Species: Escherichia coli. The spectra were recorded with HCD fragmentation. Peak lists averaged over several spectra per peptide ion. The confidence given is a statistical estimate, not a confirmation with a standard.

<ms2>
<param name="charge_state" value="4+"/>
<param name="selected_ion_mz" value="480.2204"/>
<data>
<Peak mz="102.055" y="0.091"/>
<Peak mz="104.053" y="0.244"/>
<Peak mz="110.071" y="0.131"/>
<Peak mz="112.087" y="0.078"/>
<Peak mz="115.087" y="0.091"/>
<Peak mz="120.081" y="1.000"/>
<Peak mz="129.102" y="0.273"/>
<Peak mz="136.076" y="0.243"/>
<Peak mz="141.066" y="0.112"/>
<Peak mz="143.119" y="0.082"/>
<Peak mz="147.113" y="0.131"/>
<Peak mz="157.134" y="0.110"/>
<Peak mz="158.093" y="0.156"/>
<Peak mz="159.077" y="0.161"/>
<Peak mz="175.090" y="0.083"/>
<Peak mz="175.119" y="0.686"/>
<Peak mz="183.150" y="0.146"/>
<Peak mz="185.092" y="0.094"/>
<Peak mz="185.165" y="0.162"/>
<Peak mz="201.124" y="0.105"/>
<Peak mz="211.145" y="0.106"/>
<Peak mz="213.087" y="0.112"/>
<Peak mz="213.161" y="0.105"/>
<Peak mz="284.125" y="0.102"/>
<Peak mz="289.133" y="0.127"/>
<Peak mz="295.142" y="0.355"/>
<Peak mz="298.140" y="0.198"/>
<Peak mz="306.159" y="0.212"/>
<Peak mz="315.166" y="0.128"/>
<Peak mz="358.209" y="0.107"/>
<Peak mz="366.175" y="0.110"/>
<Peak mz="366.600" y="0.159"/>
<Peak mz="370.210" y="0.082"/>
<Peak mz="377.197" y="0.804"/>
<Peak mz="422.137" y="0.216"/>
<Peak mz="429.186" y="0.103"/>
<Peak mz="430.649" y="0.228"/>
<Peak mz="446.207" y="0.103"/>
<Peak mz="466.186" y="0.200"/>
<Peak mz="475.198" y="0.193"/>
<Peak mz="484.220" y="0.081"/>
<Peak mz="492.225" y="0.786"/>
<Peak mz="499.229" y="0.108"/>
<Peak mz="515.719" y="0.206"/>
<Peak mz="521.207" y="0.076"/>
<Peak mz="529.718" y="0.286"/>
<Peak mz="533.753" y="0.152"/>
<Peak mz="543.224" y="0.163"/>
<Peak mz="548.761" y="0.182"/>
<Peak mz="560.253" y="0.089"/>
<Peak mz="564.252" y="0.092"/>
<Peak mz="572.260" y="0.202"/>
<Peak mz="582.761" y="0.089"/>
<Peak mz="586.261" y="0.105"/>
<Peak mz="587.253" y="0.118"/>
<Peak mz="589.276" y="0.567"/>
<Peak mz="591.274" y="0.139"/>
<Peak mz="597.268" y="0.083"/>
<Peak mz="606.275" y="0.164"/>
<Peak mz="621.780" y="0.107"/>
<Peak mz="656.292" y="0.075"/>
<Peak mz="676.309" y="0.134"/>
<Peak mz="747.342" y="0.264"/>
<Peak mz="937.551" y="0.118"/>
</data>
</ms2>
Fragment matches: 120.081 (imm(F)), 377.197 (y_3), 492.225 (y_4), 175.119 (y_1), 589.276 (y_5), 295.142 (y_5^2), 529.718 (b_9^2), 747.342 (y_7), 104.053 (imm(M)), 430.649 (b_7^2), 422.137 (b_7-17^2), 306.159 (y_2), 572.260 (y_5-17), 298.140 (b_3-17), 475.198 (y_4-17), 606.275 (y_11^2), 543.224 (b_5-17), 185.165 (internal VI-28), 159.077 (internal AS), 676.309 (y_6), 315.166 (b_3), 289.133 (y_2-17), 213.087 (internal PD), 141.066 (internal AS-18), 621.780 (b_11^2), 213.161 (internal VI), 586.261 (b_10^2), 429.186 (b_4-17), 446.207 (b_4), 284.125 (internal PDA), 185.092 (internal SP), 102.055 (imm(E)), 560.253 (b_5), 597.268 (y_11-18^2), 112.087 (imm(R-17)), 521.207 (b_9-17^2), 656.292 (b_12-18^2)
Candidates:
* KGEMNFDVVIASPDAMR with a potassium ion in place of a proton (+37.956 Da); the site is not settled - 0.99
Source protein: Large ribosomal subunit protein uL1 (rplA, P0A7L0)
Species: Escherichia coli